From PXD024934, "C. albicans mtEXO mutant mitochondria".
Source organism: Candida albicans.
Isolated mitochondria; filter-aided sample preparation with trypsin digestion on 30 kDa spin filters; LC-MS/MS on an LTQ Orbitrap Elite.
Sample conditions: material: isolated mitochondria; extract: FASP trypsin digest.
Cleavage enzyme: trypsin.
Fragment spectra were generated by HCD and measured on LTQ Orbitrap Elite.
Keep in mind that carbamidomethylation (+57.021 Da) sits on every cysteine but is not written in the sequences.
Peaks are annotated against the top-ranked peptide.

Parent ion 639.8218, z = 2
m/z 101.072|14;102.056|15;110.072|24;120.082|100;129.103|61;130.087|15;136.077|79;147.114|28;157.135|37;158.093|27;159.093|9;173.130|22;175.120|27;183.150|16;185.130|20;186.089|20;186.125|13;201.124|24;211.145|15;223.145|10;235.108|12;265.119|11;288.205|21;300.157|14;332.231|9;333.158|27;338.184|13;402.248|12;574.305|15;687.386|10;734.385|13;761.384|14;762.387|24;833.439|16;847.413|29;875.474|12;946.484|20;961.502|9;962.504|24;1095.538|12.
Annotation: y1 +R at 175.120, y3 +LN at 402.248, y6 +LGD at 687.386, y7 +C at 847.413, y8 +V at 946.484, b2 +NA at 186.089, b3 +F at 333.158, a2 at 158.093, imm. F at 120.082
Putative peptide: NAFVCLGDLNR
Match confidence: firm, 99%
Modifications: only the fixed ones; Mass error: +8.1 ppm; Cleavages seen: 6 of 10; Residues the ladder does not order: N1-A2, L6-D8, L9-N10